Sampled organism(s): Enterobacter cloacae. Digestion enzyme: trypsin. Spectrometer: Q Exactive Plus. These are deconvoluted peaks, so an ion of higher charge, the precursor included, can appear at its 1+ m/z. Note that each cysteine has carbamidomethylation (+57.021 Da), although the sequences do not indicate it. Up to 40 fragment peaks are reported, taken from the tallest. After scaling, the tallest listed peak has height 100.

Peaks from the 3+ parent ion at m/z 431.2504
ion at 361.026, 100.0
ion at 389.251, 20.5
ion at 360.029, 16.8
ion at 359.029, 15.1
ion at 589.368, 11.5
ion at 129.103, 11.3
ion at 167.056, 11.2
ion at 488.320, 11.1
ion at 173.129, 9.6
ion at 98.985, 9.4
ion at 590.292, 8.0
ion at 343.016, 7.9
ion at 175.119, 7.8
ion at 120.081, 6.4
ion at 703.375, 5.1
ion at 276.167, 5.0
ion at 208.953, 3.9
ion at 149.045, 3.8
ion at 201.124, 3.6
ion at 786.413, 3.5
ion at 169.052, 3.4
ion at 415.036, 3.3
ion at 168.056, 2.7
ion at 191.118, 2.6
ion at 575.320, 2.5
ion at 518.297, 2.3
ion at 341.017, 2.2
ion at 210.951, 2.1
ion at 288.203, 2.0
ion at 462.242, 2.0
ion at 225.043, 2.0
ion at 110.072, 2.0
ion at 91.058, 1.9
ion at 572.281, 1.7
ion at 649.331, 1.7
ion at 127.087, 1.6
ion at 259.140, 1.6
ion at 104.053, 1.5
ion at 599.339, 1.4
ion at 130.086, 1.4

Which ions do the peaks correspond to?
[(175.119, "y(1) +R"), (276.167, "y(2) +T"), (389.251, "y(3) +L"), (488.320, "y(4) +V"), (589.368, "y(5) +T"), (590.292, "b(6)"), (703.375, "b(7) +L"), (259.140, "y(2)-NH3"), (572.281, "b(6)-H2O"), (786.413, "b(8)-H2O"), (120.081, "imm F")]

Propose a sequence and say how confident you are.
KAFDAGLTVLTR
Confidence: 99%

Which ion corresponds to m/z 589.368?
The peak at m/z 589.368 comes from y(5), that is, the last 5 residues (TVLTR), charge 1+.

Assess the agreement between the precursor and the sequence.
Compared with the calculated m/z (431.2505), the error amounts to -0.2 ppm.

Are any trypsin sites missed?
It contains 1, located after K1.